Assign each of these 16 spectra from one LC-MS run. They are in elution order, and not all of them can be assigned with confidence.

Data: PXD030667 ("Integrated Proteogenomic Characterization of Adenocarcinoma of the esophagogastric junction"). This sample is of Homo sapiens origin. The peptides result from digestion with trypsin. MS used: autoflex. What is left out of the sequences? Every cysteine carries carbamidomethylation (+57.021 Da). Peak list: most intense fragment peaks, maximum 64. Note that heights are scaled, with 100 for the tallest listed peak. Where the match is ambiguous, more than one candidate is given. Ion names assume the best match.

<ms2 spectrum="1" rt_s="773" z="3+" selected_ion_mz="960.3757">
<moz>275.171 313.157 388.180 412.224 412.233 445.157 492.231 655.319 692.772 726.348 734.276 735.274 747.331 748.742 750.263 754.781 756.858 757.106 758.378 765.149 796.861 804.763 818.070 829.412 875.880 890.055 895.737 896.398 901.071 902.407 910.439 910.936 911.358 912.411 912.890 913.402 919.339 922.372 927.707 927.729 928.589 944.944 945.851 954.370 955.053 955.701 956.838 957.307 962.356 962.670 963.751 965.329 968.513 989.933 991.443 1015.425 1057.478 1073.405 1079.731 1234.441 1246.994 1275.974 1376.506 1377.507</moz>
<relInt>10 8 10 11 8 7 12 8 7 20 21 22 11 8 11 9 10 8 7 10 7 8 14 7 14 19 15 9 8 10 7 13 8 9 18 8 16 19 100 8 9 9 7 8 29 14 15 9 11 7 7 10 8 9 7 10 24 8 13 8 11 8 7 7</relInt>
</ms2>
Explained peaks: 275.171 = y2 +QK, 412.233 = y3 +H, 655.319 = y5 +QD, 726.348 = y6 +A, 796.861 = y13(2+), 989.933 = y17(2+), 388.180 = b4, 734.276 = b7 +ACD, 1234.441 = b22(2+), 927.729 = p-98(3+), 954.370 = p-18(3+)
Rank 1: KSDGACDS(+79.97)PSSDKENSS(+79.97)QIAQDHQK (confidence 0.40); or KSDGACDS(+79.97)PSSDKENS(+79.97)SQIAQDHQK (confidence 0.30)

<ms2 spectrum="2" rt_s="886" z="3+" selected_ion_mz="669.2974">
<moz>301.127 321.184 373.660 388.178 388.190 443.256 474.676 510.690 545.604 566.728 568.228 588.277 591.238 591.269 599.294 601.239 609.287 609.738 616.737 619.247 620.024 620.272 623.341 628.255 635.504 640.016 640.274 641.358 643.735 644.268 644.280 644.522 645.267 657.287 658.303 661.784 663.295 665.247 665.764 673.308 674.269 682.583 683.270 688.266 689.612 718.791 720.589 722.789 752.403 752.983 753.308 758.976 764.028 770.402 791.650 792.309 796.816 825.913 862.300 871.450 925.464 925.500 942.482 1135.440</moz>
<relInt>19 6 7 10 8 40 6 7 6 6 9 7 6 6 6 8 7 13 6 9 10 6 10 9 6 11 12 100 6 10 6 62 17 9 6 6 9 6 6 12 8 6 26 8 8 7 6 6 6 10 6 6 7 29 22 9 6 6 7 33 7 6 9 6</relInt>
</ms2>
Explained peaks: 443.256 = y4, 641.358 = y6 +PT, 321.184 = y6(2+), 770.402 = y7 +E, 871.450 = y8 +T, 942.482 = y9 +A, 825.913 = y16(2+), 862.300 = b8, 1135.440 = b11 +TTA, 568.228 = b11(2+), 683.270 = b13(2+) +TE, 623.341 = y6-18, 752.403 = y7-18, 925.464 = y9-17, 609.738 = b12-18(2+), 674.269 = b13-18(2+), 722.789 = b14-18(2+), 663.295 = p-18(3+), 388.178 = GQTT internal
Rank 1: SST(+79.97)PSHGQTTATEPTPAQK (confidence 0.35); or S(+79.97)STPSHGQTTATEPTPAQK (confidence 0.20); or SS(+79.97)TPSHGQTTATEPTPAQK (confidence 0.20); or SSTPS(+79.97)HGQTTATEPTPAQK (confidence 0.05)
Protein: B-cell CLL/lymphoma 9 protein (BCL9, O00512)

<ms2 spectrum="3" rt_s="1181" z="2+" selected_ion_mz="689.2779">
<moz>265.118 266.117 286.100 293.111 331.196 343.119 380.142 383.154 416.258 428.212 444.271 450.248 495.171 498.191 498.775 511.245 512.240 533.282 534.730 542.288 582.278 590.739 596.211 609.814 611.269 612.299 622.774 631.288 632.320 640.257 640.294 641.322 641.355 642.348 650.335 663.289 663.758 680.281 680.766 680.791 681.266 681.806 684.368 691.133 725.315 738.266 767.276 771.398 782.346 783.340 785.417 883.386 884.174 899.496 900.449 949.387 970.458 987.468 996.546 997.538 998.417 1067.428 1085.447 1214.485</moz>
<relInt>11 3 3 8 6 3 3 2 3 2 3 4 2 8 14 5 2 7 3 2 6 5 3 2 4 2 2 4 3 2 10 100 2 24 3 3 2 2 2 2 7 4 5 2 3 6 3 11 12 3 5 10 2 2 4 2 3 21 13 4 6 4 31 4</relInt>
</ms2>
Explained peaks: 331.196 = y3 +PSK, 498.191 = y4 +S(+79.97), 611.269 = y5 +L, 725.315 = y6 +N, 782.346 = y7 +G, 883.386 = y8 +T, 998.417 = y9 +D, 1085.447 = y10 +S, 1214.485 = y11 +E, 293.111 = b2 +YE, 380.142 = b3 +S, 495.171 = b4 +D, 596.211 = b5 +T, 767.276 = b7 +GN, 684.368 = y7-98, 383.154 = y7-17(2+), 785.417 = y8-98, 900.449 = y9-98, 987.468 = y10-98, 1067.428 = y10-18, 949.387 = b9-98, 265.118 = a2, 640.294 = p-98(2+), 680.281 = p-18(2+), 680.766 = p-17(2+)
Rank 1: YESDTGNLS(+79.97)PSK (confidence 0.98)
Precursor error: -6.1 ppm
Intensity explained: 39%
Order taken from the database: P10-K12

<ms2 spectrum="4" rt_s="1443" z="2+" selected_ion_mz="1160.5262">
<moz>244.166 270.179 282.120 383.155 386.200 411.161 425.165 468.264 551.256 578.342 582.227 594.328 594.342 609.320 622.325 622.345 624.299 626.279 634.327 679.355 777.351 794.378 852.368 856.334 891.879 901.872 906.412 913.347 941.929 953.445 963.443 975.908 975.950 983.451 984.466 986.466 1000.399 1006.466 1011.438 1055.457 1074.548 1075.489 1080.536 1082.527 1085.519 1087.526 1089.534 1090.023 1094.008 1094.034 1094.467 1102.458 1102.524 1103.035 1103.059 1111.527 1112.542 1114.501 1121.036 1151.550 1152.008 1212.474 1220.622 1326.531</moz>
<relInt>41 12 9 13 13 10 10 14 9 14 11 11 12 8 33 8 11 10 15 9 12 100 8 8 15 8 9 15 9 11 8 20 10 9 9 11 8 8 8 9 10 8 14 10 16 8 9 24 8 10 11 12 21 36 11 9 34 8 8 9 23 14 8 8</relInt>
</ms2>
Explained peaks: 244.166 = y2 +PK, 411.161 = y3 +S(+79.97), 856.334 = y7, 1000.399 = y9 +SG, 622.325 = b6, 679.355 = b7 +G, 794.378 = b8 +D, 1212.474 = y11-17, 1102.458 = y21-17(2+), 777.351 = b8-17, 1111.527 = p-98(2+), 1152.008 = p-17(2+), 386.200 = LSAN internal
Rank 1: VLSANHGDPSIQTSGSEQTS(+79.97)PK (confidence 0.85)
Precursor error: -0.1 ppm
Intensity explained: 33%
Protein: Protein bicaudal C homolog 1 (BICC1, Q9H694)
Order taken from the database: V1-H6, P9-T13, S14-G15, S16-T19, P21-K22

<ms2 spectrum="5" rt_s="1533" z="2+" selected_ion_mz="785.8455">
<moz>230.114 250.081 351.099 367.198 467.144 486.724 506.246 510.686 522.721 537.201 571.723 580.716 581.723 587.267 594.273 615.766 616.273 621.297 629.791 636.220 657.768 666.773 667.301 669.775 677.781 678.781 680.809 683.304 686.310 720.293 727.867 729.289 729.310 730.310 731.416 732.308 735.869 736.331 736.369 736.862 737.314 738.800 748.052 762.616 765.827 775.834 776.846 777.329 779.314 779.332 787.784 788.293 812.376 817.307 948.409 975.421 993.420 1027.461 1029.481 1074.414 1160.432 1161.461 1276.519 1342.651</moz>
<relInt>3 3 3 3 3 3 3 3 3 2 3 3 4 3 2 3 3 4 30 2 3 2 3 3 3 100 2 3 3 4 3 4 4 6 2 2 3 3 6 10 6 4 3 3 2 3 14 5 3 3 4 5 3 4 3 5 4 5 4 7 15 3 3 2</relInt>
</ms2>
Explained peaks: 506.246 = y4, 993.420 = y9, 1160.432 = y10 +S(+79.97), 580.716 = y10(2+), 678.781 = y12(2+) +PV, 729.310 = y13(2+) +T, 975.421 = y9-18, 571.723 = y10-18(2+), 629.791 = y12-98(2+), 669.775 = y12-18(2+), 720.293 = y13-18(2+), 736.862 = p-98(2+), 776.846 = p-18(2+), 777.329 = p-17(2+)
Rank 1: LTPVS(+79.97)PESSSTEEK (confidence 0.45); or LTPVSPES(+79.97)SSTEEK (confidence 0.15); or LTPVSPESS(+79.97)STEEK (confidence 0.15); or LTPVSPESSS(+79.97)TEEK (confidence 0.15)
Protein: Sequestosome-1 (SQSTM1, Q13501)

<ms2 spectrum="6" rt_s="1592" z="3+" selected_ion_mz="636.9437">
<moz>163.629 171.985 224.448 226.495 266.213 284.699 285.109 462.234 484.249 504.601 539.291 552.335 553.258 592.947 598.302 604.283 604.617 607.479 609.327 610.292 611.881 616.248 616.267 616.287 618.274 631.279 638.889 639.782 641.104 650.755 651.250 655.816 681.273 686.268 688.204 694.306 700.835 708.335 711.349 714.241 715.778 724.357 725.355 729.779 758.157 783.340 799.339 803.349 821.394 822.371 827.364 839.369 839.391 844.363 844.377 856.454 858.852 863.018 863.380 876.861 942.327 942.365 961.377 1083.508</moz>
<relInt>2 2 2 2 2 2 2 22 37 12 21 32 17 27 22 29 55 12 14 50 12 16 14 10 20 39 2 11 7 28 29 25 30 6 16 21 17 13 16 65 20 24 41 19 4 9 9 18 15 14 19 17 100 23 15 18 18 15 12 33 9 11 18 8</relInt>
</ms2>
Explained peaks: 609.327 = y5, 724.357 = y6 +D, 839.391 = y7 +D, 484.249 = y8(2+) +K, 598.302 = y10(2+) +LD, 655.816 = y11(2+) +D, 714.241 = b6, 942.365 = b8 +LD, 650.755 = b11(2+) +KDD, 686.268 = b12(2+) +A, 729.779 = b13(2+) +S, 821.394 = y7-18, 822.371 = y7-17, 616.267 = b6-98, 844.377 = b8-98, 858.852 = b15-18(2+), 604.283 = p-98(3+), 631.279 = p-17(3+), 604.617 = p-98(3+) 13C
Rank 1: S(+79.97)RSTSDLDKDDASYLR (confidence 0.60); or SRS(+79.97)TSDLDKDDASYLR (confidence 0.20); or SRSTS(+79.97)DLDKDDASYLR (confidence 0.10); or SRST(+79.97)SDLDKDDASYLR (confidence 0.05)
Protein: Centrosomal protein of 192 kDa (CEP192, Q8TEP8)

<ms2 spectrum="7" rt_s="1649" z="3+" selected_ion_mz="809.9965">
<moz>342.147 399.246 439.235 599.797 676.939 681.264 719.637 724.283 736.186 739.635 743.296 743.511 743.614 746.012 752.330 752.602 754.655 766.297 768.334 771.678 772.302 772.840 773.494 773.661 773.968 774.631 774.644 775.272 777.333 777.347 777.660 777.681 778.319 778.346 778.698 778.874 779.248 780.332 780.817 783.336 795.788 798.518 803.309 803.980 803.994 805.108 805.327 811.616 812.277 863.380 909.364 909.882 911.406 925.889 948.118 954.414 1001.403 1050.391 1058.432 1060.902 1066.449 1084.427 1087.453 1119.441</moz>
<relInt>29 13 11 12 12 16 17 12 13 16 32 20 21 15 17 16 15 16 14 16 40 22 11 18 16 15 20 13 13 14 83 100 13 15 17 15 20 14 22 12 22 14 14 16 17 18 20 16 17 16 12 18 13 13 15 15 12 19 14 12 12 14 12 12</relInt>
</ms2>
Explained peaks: 724.283 = y12(2+), 780.817 = y13(2+) +L, 909.364 = y15(2+) +EQ, 1050.391 = y17(2+) +S(+79.97)D, 743.296 = y18(3+) +K, 772.302 = y13-17(2+), 1001.403 = y17-98(2+), 778.874 = b14-98(2+), 777.347 = p-98(3+), 803.994 = p-18(3+)
Rank 1: LSKS(+79.97)DEQLSSLDRDS(+79.97)GQCSR (confidence 0.30); or LSKS(+79.97)DEQLSSLDRDSGQCS(+79.97)R (confidence 0.20); or LSKS(+79.97)DEQLS(+79.97)SLDRDSGQCSR (confidence 0.20); or LSKS(+79.97)DEQLSS(+79.97)LDRDSGQCSR (confidence 0.15)
Protein: Rap guanine nucleotide exchange factor 1 (RAPGEF1, Q13905)

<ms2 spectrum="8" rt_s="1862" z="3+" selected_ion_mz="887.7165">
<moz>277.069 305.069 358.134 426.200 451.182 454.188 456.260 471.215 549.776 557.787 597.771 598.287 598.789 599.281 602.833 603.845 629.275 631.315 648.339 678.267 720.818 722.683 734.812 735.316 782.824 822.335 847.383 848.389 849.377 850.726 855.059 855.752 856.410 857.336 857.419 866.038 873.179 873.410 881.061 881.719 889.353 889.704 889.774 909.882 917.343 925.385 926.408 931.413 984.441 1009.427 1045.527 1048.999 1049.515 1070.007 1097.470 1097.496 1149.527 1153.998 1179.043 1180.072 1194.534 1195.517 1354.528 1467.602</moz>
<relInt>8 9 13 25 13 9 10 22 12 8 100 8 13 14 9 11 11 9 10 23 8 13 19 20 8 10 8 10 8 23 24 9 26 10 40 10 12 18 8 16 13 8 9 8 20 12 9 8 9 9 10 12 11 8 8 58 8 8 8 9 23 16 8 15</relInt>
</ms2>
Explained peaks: 451.182 = y7(2+), 1097.496 = y9 +PV, 1194.534 = y10 +P, 597.771 = y10(2+), 1179.043 = y22(2+), 305.069 = b2 +HS(+79.97), 917.343 = b8, 1354.528 = b13, 1467.602 = b14 +L, 782.824 = b15(2+) +P, 277.069 = a2, 855.059 = p-98(3+), 881.719 = p-18(3+)
Rank 1: HS(+79.97)PTSEPTPPGDALPPVSS(+79.97)PHTHR (confidence 0.55); or HS(+79.97)PTSEPTPPGDALPPVS(+79.97)SPHTHR (confidence 0.15); or HSPTS(+79.97)EPTPPGDALPPVSS(+79.97)PHTHR (confidence 0.05); or HS(+79.97)PTSEPTPPGDALPPVSSPHT(+79.97)HR (confidence 0.05)

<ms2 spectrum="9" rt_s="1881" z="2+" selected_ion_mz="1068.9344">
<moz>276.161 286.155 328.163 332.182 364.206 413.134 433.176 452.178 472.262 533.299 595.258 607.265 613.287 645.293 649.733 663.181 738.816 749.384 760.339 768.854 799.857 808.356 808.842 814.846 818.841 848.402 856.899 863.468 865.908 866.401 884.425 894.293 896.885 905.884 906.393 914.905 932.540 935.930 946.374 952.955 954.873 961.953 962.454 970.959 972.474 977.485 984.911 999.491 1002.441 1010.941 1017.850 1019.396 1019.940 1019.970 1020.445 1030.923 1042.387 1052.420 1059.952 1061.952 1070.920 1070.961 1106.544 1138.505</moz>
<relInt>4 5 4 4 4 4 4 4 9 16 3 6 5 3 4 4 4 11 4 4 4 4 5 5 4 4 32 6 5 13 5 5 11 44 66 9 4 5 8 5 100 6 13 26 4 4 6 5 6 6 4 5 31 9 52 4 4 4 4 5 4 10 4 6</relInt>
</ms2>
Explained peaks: 533.299 = y5, 749.384 = y7 +TD, 977.485 = y9 +DL, 1106.544 = y10 +E, 954.873 = y16(2+), 1019.396 = y17(2+) +E, 894.293 = b7, 613.287 = y11-18(2+), 808.842 = y14-98(2+), 905.884 = y16-98(2+), 946.374 = y16-17(2+), 1019.940 = p-98(2+), 906.393 = y16-98(2+) 13C, 1020.445 = p-98(2+) 13C
Rank 1: VEPPHS(+79.97)S(+79.97)HEDLTDGLSTR (confidence 0.90)
Precursor error: -0.9 ppm
Intensity explained: 53%
Protein: Transmembrane protein 94 (TMEM94, Q12767)
Order taken from the database: P3-S7, D10-L11, T12-D13, G14-R18

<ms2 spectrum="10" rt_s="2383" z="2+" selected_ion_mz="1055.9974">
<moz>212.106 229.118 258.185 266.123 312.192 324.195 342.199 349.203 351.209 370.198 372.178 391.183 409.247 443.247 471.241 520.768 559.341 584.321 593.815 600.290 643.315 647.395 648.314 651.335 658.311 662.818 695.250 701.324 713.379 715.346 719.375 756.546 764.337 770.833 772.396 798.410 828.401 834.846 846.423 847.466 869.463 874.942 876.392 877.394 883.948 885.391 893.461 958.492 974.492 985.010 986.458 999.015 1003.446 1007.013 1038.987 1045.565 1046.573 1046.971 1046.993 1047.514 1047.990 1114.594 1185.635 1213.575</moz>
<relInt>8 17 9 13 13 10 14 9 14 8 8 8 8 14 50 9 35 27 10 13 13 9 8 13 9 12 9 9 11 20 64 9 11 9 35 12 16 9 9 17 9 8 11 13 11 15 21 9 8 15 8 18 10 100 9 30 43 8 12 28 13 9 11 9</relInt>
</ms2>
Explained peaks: 349.203 = y3 +TTK, 559.341 = y5 +PI, 719.375 = y6 +C, 847.466 = y7 +K, 1045.565 = y9 +PT, 764.337 = y13(2+), 885.391 = y15(2+) +EI, 229.118 = b2 +EV, 342.199 = b3 +I, 471.241 = b4 +E, 584.321 = b5 +I, 713.379 = b6 +E, 828.401 = b7 +D, 1114.594 = y10-98, 1185.635 = y11-98, 715.346 = y13-98(2+), 876.392 = y15-18(2+), 324.195 = b3-18, 443.247 = a4, 1007.013 = p-98(2+), 1046.993 = p-18(2+), 312.192 = PIT internal
Rank 1: EVIEIEDAS(+79.97)PTKCPITTK (confidence 0.98)
Precursor error: -4.9 ppm
Intensity explained: 50%
Protein: Transcriptional regulator ATRX (ATRX, P46100)
Order taken from the database: E1-V2, A8-S9, P10-T11, P14-I15, T16-K18

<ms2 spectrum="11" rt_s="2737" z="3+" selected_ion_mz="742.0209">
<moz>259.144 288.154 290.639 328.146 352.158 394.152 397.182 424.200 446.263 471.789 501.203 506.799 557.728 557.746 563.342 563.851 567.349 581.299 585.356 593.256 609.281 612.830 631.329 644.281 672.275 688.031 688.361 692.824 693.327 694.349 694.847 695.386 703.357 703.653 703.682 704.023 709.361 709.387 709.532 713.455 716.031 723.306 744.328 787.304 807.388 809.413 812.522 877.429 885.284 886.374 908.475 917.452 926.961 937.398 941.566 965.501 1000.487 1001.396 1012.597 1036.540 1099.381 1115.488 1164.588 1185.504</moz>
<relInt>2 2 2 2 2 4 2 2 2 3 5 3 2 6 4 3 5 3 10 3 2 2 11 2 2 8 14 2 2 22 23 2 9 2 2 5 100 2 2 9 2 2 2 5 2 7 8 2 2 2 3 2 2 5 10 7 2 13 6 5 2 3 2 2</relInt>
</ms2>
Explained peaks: 585.356 = y5, 713.455 = y6 +K, 812.522 = y7 +V, 941.566 = y8 +E, 1012.597 = y9 +A, 506.799 = y9(2+), 563.342 = y10(2+) +L, 885.284 = b6, 1099.381 = b8 +VD, 567.349 = y5-18, 397.182 = b3-98, 672.275 = b5-98, 787.304 = b6-98, 394.152 = b6-98(2+), 886.374 = b7-98, 1001.396 = b8-98, 501.203 = b8-98(2+), 557.746 = b9-98(2+), 1185.504 = b10-98, 593.256 = b10-98(2+), 709.361 = p-98(3+)
Rank 1: (+42.01)-S(+79.97)REM(+15.99)QDVDLAEVKPLVEK (confidence 0.99)
Precursor error: -3.8 ppm
Intensity explained: 53%
Protein: Protein NDRG1 (NDRG1, Q92597)
Order taken from the database: S1-D6, V7-D8, P14-K18

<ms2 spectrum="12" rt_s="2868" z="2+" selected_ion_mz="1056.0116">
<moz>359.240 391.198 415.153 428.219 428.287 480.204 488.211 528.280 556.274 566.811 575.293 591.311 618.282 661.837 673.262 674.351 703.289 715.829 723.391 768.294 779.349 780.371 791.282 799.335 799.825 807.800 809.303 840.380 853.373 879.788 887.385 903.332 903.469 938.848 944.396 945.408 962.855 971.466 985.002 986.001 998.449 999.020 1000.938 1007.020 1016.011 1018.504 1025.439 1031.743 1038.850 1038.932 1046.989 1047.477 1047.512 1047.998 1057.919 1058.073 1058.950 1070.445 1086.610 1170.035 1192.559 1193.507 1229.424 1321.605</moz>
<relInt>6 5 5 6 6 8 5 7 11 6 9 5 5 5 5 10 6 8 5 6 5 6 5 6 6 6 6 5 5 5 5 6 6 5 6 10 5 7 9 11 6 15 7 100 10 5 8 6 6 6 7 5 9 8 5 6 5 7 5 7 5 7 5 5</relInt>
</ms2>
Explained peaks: 575.293 = y5, 674.351 = y6 +V, 1086.610 = y10, 1025.439 = b8, 428.219 = b4-98, 556.274 = b5-98, 1007.020 = p-98(2+), 1046.989 = p-18(2+), 1047.512 = p-17(2+)
Rank 1: TRTS(+79.97)QEELLAEVVQGQSR (confidence 0.55); or T(+79.97)RTSQEELLAEVVQGQSR (confidence 0.20); or TRT(+79.97)SQEELLAEVVQGQSR (confidence 0.15)
Protein: Zinc finger CCCH domain-containing protein 14 (ZC3H14, Q6PJT7)

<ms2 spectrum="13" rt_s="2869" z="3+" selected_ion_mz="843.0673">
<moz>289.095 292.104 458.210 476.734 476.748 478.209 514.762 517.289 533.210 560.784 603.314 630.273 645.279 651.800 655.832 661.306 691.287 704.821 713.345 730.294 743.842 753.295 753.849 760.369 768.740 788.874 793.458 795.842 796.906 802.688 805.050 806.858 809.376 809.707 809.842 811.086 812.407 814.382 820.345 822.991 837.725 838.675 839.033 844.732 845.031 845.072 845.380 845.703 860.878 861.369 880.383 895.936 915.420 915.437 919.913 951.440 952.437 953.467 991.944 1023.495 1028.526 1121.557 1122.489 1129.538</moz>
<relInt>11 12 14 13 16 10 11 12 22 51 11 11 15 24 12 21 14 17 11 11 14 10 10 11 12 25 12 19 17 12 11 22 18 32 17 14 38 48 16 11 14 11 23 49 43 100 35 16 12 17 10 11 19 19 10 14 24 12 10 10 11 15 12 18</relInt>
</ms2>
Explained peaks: 645.279 = y5, 476.734 = y8(2+) +PPL, 1023.495 = y9 +A, 560.784 = y10(2+) +P, 760.369 = y14(2+), 788.874 = y15(2+) +G, 809.376 = b7, 951.440 = b9 +AA, 651.800 = b13-18(2+), 743.842 = b15-18(2+)
Rank 1: RGS(+79.97)FPLAAAGPSQSPAPPLPEEDR (confidence 0.90)
Precursor error: -4.1 ppm
Intensity explained: 16%
Protein: Polyisoprenoid diphosphate/phosphate phosphohydrolase PLPP6 (PLPP6, Q8IY26)
Order taken from the database: R1-A7, P11-S14, P17-L19, P20-R24

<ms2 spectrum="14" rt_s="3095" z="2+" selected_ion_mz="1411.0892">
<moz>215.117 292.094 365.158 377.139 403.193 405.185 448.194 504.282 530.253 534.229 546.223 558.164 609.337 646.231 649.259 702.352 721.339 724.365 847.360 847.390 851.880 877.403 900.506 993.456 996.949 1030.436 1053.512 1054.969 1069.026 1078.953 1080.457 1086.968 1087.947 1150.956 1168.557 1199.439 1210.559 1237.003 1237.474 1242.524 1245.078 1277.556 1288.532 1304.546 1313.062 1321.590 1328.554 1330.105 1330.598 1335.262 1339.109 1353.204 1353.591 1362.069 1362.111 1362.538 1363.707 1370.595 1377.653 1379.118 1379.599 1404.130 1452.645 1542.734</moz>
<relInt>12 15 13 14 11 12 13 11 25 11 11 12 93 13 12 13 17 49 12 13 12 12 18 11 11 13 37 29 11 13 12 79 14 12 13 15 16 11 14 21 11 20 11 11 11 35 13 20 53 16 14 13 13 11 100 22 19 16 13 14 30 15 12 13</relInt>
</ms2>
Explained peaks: 609.337 = y5, 724.365 = y6 +D, 1053.512 = y9 +LTD, 1168.557 = y10 +D, 1086.968 = y18(2+), 1242.524 = y21(2+) +PVD, 534.229 = b5, 649.259 = b6 +D, 1054.969 = y18-64(2+), 1362.111 = p-98(2+)
Rank 1: LGS(+79.97)PVDNLEDM(+15.99)DRDDLTDDSVFTR (confidence 0.90)
Precursor error: -5.6 ppm
Intensity explained: 35%
Protein: Zinc finger protein 318 (ZNF318, Q5VUA4)
Order taken from the database: L1-S3, P4-V5, N7-D14, L16-D18, S20-R24

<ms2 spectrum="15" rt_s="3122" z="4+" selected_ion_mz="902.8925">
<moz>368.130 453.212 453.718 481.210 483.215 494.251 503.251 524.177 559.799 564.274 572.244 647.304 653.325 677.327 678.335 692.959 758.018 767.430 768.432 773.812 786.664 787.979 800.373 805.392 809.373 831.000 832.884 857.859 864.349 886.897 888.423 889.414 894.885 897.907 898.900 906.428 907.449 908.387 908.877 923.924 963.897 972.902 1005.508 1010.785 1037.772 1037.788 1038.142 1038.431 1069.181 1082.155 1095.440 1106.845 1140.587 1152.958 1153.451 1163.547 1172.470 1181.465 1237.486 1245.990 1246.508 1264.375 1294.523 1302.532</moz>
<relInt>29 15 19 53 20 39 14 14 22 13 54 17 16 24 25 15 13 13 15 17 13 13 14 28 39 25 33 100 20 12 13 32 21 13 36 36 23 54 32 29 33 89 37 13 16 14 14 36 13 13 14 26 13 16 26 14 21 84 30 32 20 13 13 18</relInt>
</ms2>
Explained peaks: 773.812 = y13(2+), 857.859 = y15(2+) +PA, 572.244 = y15(3+), 908.387 = y16(2+) +T, 972.902 = y17(2+) +E, 1038.431 = y18(2+) +M, 1095.440 = y19(2+) +N, 1152.958 = y20(2+) +D, 1181.465 = y21(2+) +G, 787.979 = y21(3+), 1245.990 = y22(2+) +E, 831.000 = y22(3+), 1302.532 = y23(2+) +L, 368.130 = b3 +M(+15.99)GY, 481.210 = b4 +L, 677.327 = b6 +PV, 805.392 = b7 +Q, 906.428 = b8 +T, 1005.508 = b9 +V, 923.924 = y17-98(2+), 963.897 = y17-18(2+), 1172.470 = y21-18(2+), 1237.486 = y22-17(2+), 888.423 = b8-18, 889.414 = b8-17, 453.212 = a4, 886.897 = p-64(4+), 1153.451 = y20(2+) 13C
Rank 1: M(+15.99)GYLPVQTVLEGDNMETPASSPQLSHDDTHS(+79.97)R (confidence 0.25); or M(+15.99)GYLPVQTVLEGDNMETPASSPQLSHDDT(+79.97)HSR (confidence 0.20); or M(+15.99)GYLPVQTVLEGDNMETPASS(+79.97)PQLSHDDTHSR (confidence 0.20); or M(+15.99)GYLPVQTVLEGDNMETPASSPQLS(+79.97)HDDTHSR (confidence 0.15)

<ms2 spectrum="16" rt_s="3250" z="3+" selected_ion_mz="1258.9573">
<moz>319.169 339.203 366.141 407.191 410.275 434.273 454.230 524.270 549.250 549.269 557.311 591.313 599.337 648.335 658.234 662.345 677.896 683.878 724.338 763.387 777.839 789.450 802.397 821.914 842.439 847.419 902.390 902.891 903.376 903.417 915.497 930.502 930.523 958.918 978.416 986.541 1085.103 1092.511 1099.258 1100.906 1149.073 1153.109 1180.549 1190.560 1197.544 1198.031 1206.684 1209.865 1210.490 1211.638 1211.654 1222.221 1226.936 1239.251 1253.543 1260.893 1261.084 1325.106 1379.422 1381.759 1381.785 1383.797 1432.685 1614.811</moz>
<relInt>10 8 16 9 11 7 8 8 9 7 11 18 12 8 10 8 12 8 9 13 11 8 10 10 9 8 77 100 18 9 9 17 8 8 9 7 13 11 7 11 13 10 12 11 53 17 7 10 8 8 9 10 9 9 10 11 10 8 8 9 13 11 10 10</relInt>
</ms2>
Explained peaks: 319.169 = y3 +GSR, 549.269 = y5 +ET, 662.345 = y6 +L, 902.390 = y17(2+), 958.918 = y18(2+) +L, 1197.544 = y23(2+), 930.502 = b10, 1381.785 = b15, 986.541 = b21(2+), 842.439 = b9-17, 339.203 = PLGA internal, 407.191 = PPPD internal, 591.313 = PPPDAL internal, 902.891 = y17(2+) 13C
Rank 1: KPPGTPPPSALPLGAPPPDALPPGPTPEDS(+79.97)PSLETGSR (confidence 0.50); or KPPGTPPPSALPLGAPPPDALPPGPTPEDSPS(+79.97)LETGSR (confidence 0.05)